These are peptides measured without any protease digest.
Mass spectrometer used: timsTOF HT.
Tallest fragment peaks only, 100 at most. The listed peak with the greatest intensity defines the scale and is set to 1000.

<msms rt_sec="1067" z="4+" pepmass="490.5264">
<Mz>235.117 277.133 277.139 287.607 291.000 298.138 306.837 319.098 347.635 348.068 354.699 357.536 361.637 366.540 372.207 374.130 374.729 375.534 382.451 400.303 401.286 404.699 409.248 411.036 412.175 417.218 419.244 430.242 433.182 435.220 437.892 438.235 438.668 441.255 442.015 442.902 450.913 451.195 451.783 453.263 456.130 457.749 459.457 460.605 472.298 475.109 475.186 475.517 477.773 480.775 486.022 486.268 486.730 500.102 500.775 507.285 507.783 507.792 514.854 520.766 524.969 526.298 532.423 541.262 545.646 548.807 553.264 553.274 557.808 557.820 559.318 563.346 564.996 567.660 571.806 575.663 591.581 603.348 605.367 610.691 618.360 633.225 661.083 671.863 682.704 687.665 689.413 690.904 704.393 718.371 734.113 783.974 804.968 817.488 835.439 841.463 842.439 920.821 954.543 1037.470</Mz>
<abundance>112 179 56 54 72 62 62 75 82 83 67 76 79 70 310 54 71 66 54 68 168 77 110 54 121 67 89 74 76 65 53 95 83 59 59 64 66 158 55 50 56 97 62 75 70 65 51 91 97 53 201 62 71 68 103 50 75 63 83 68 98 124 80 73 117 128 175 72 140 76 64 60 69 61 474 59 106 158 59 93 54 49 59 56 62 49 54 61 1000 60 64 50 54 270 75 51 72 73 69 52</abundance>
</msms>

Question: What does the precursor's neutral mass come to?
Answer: That works out to 1958.076 Da: (m/z − 1.00728) × 4.

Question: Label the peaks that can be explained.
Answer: 704.393 (y(6)), 571.806 (b(10)²⁺), 817.488 (y(7)), 486.022 (precursor-H2O⁴⁺), 401.286 (y(3)), 603.348 (y(5)), 526.298 (y(9)²⁺), 409.248 (y(7)²⁺), 477.773 (y(8)²⁺), 610.691 (y(16)³⁺), 460.605 (y(12)³⁺), 564.996 (y(15)³⁺), 954.543 (y(8)), 354.699 (b(6)²⁺), 486.268 (precursor-NH3⁴⁺)

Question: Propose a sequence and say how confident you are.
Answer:
#1 (+42.01)-SHQGKKSIPHITSDRLL (confidence 99%)

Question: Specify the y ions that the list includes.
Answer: y3, y5, y6, y7, y8, y9, y12, y15 and y16.